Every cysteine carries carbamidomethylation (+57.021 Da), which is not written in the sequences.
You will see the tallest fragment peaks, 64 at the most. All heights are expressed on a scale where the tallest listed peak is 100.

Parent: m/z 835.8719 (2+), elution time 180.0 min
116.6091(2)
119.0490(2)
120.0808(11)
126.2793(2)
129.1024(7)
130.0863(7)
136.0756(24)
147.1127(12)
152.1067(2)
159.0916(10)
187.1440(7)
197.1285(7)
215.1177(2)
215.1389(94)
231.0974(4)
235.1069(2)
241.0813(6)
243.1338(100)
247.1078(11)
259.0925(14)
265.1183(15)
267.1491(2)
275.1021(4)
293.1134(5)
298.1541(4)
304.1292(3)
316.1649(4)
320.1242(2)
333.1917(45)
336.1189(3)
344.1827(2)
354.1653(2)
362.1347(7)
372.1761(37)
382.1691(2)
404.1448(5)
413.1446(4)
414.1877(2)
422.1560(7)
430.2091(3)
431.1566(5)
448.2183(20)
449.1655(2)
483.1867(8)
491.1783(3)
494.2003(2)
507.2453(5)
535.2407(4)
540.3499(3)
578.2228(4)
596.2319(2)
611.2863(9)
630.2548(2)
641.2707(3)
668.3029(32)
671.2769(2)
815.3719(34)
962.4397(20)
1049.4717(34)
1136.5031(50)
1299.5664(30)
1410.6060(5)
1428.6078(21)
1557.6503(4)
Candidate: LEEYSSFFGYDWK (99%)
PTMs: none
Calculated monoisotopic mass: 1669.7300 Da
Explained intensity: 89%
Stretches of unproven order: none
Fragment annotation:
m/z 120.0808: F immonium
m/z 129.1024: y1-H2O
m/z 130.0863: y1-NH3
m/z 136.0756: Y immonium
m/z 147.1127: y1
m/z 159.0916: W immonium
m/z 215.1389: a2
m/z 231.0974: internal EE-CO
m/z 235.1069: internal SF
m/z 241.0813: internal EE-H2O
m/z 243.1338: b2
m/z 259.0925: internal EE
m/z 265.1183: internal EY-CO
m/z 275.1021: internal EY-H2O
m/z 293.1134: internal EY
m/z 316.1649: y2-NH3
m/z 333.1917: y2
m/z 336.1189: internal GYD
m/z 344.1827: a3
m/z 354.1653: b3-H2O
m/z 372.1761: b3
m/z 404.1448: internal EEY-H2O
m/z 422.1560: internal EEY
m/z 430.2091: y3-H2O
m/z 448.2183: y3
m/z 483.1867: internal FGYD
m/z 507.2453: a4
m/z 535.2407: b4
m/z 611.2863: y4
m/z 668.3029: y5
m/z 815.3719: y6
m/z 962.4397: y7
m/z 1049.4717: y8
m/z 1136.5031: y9
m/z 1299.5664: y10
m/z 1410.6060: y11-H2O
m/z 1428.6078: y11
m/z 1557.6503: y12

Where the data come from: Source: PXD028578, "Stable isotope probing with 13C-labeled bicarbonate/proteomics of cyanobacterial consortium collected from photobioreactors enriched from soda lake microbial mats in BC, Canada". Sample species: Phormidium sp. OSCR. The sample: material: cell pellet; treatment: 13C-bicarbonate (2% 13C); setting: stirred photobioreactor, 16:8 h light:dark. The protein sample was treated with trypsin for digestion. Note that the data were acquired on Q Exactive with HCD fragmentation.